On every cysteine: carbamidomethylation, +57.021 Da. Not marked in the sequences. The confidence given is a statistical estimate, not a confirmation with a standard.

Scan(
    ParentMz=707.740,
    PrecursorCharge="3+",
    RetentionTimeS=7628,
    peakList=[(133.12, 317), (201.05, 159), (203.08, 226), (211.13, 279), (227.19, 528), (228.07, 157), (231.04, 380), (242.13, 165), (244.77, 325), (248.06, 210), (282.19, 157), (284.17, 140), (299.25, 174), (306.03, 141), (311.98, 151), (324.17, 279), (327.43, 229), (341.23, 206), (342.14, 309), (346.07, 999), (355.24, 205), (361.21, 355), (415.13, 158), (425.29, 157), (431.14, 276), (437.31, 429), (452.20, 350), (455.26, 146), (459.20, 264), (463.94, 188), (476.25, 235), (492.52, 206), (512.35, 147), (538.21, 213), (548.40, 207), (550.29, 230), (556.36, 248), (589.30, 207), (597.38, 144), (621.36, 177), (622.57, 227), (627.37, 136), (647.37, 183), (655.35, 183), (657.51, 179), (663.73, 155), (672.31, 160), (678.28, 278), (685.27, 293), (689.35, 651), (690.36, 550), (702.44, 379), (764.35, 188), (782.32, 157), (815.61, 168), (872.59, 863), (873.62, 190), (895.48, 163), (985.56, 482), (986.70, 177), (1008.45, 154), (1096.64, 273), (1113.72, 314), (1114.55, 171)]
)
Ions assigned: 248.06 -> y2 +TK | 361.21 -> y3 +L | 476.25 -> y4 +D | 589.30 -> y5 +L | 702.44 -> y6 +L | 815.61 -> y7 +L | 872.59 -> y8 +G | 985.56 -> y9 +L | 1113.72 -> y10 +Q | 231.04 -> b2 +TE | 346.07 -> b3 +D | 459.20 -> b4 +I | 556.36 -> b5 +P | 685.27 -> b6 +E | 782.32 -> b7 +P | 895.48 -> b8 +L | 1008.45 -> b9 +I | 1096.64 -> y10-NH3 | 538.21 -> b5-H2O | 764.35 -> b7-H2O | 203.08 -> a2 | 431.14 -> a4 | 873.62 -> y8 13C | 986.70 -> y9 13C | 1114.55 -> y10 13C
First choice: TEDIPEPLIQLGLLLDLTK
Certainty: 99%
Modifications: none
Molecular formula: C97H165N21O31
Calculated mass: 2120.1980 Da
Explained intensity: 45%
Cleavages seen: 16 of 18
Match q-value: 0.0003
Species: Solanum lycopersicum
Residues whose order the peaks leave open: T1-E2, T18-K19

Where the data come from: Source species: Solanum lycopersicum. Plastoglobules were isolated from chloroplasts of mature green tomato fruit and chromoplasts of ripe red fruit. Their proteomes were compared to test whether chromoplast plastoglobules act as a carotenoid biosynthesis platform. Two independent biological replicates were analysed per plastid type. The sample: strain: Micro-Tom; material: fruit plastoglobules. Digestion of the proteins employed trypsin. MS instrument: Orbitrap Exploris 480. Low-resolution MS/MS; allow 0.5 m/z on fragment masses.